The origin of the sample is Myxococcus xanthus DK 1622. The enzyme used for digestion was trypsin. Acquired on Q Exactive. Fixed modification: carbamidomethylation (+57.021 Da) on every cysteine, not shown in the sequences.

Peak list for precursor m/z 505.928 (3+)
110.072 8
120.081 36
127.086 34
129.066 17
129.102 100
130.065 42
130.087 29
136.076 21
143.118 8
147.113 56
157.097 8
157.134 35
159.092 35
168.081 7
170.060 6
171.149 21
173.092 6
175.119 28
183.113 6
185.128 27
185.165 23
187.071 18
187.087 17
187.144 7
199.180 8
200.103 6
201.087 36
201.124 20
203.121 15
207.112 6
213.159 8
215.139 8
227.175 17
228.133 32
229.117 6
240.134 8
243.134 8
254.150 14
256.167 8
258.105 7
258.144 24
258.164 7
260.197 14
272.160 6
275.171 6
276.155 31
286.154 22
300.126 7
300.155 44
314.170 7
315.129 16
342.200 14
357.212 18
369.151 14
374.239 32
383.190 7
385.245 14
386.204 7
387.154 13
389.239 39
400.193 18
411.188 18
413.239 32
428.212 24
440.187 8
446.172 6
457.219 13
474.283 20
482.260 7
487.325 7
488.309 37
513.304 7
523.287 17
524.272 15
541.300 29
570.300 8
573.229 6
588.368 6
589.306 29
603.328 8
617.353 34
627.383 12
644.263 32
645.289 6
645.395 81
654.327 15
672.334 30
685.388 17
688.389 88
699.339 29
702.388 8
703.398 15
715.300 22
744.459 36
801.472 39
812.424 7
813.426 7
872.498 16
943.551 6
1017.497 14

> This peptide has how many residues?
The peptide has 14 residues.

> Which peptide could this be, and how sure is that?
AGEEWAALAEVLEK (99%)

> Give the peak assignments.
{"y1": 147.113, "y2": 276.155, "y3": 389.239, "y4": 488.309, "y5": 617.353, "y6": 688.389, "y7": 801.472, "y8": 872.498, "y9": 943.551, "b2": 129.066, "b3": 258.105, "b4": 387.154, "b5": 573.229, "b6": 644.263, "b7": 715.300, "y1-H2O": 129.102, "y1-NH3": 130.087, "y2-H2O": 258.144, "AAL internal": 256.167, "AEV internal": 300.155, "LAE internal": 314.170, "EVL internal": 342.200, "LAEV internal": 413.239, "imm W": 159.092}
Probably co-isolated: QADLLMVVGTINLK, charge 3, m/z 505.63; its peaks: b2 200.103, y2 260.197, b3 315.129, y3 374.239, b4 428.212, y4 487.325, b5 541.300, y5 588.368, y6 645.395, b6 672.334, y7 744.459